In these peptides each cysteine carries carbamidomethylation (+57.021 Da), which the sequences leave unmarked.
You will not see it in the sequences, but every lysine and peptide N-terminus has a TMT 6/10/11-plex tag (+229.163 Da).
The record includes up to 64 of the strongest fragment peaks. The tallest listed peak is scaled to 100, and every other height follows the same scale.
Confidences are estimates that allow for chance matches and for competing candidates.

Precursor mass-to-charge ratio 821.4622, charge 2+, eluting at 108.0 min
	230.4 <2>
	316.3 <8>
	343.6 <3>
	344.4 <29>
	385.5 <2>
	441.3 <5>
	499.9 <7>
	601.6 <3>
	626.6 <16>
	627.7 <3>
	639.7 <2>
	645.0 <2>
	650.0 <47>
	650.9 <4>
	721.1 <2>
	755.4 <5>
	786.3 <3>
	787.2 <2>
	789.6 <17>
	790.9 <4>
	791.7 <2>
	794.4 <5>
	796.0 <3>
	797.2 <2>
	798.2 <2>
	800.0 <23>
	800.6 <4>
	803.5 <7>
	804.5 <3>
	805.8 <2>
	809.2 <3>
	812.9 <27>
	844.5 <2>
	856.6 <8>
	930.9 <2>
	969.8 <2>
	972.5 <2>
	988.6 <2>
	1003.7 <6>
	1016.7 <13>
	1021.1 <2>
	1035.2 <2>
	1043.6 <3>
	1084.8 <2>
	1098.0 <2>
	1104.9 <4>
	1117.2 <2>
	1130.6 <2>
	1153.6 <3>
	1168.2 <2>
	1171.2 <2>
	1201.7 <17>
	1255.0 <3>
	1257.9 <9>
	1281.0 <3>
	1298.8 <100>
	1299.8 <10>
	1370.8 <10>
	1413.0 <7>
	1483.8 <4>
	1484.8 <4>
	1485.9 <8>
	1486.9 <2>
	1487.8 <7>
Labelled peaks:
mz,ion
385.5,y3 +LPR
626.6,y5 +LQ
755.4,y6 +E
856.6,y7 +T
1003.7,y8 +F
1104.9,y9 +T
1201.7,y10 +P
601.6,y10(2+)
1298.8,y11 +P
650.0,y11(2+)
344.4,b1 +N
441.3,b2 +P
1016.7,b7
1257.9,b9 +LQ
1370.8,b10 +L
316.3,a1
812.9,precursor-18(2+)
627.7,y5 isotope
1299.8,y11 isotope
Hits:
  NPPTFTELQLPR (prob. 99%)
Modified residues: only the fixed ones; Molecular formula: C72[13C]4H121N18[15N]O21; Monoisotopic mass: 1640.9089 Da; Cleavages seen: 9 of 11; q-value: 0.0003; Organism: Mus musculus; Neutral mass: 1640.910 Da

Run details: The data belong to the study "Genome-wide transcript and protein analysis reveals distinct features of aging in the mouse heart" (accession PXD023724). Species: Mus musculus. Cross-sectional aging study of hearts from genetically diverse Diversity Outbred mice at 6, 12 and 18 months of age, combining transcriptome and TMT proteome data to find age-related changes and genetic loci modulating them. Ten mice of mixed age and sex were labelled per TMT 10-plex batch, and each batch was fractionated. Recorded for this sample: strain: Diversity Outbred; material: heart; mixed in run: 10 mice of ages 6, 12 and 18 months, both sexes. Cleaved with trypsin. Instrument and fragmentation method: Orbitrap Fusion, CID. Fragment masses are of low resolution, good to about 0.5 m/z.